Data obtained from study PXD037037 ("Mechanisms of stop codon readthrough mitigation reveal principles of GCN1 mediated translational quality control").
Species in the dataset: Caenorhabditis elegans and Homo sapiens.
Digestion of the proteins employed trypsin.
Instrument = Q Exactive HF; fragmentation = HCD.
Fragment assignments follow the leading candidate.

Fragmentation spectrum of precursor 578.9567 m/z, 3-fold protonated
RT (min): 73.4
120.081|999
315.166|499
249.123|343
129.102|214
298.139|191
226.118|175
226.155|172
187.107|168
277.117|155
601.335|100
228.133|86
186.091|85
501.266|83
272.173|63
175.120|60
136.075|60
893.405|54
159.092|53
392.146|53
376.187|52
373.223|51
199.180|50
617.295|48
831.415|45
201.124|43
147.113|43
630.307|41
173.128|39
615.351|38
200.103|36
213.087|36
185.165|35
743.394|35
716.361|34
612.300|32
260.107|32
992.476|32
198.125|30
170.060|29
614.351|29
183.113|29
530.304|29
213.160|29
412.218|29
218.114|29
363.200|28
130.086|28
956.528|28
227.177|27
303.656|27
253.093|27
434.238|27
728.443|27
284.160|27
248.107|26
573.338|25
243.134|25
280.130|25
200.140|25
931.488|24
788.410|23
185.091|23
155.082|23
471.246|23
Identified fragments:
y2: 218.114
y3: 315.166
y4: 501.266
y5: 630.307
y6: 743.394
b2: 277.117
b3: 392.146
b5: 617.295
b7: 893.405
b8: 992.476
y2-H2O: 200.103
y3-NH3: 298.139
y5-H2O: 612.300
a2: 249.123
int(DP-CO): 185.091
int(VI-CO): 185.165
int(PQ-CO): 198.125
int(DP): 213.087
int(VI): 213.160
int(PQ): 226.118
int(PK): 226.155
int(IE): 243.134
int(K[Carboxymethyl]P): 284.160
int(PKF): 373.223
int(FEV): 376.187
int(K[Carboxymethyl]PQ): 412.218
int(EVIE): 471.246
int(PKFEV): 601.335
imm F: 120.081
Proposed sequence: FEDPKFEVIEK[Carboxymethyl]PQA
Certainty: likely
Measured neutral mass: 1733.848 Da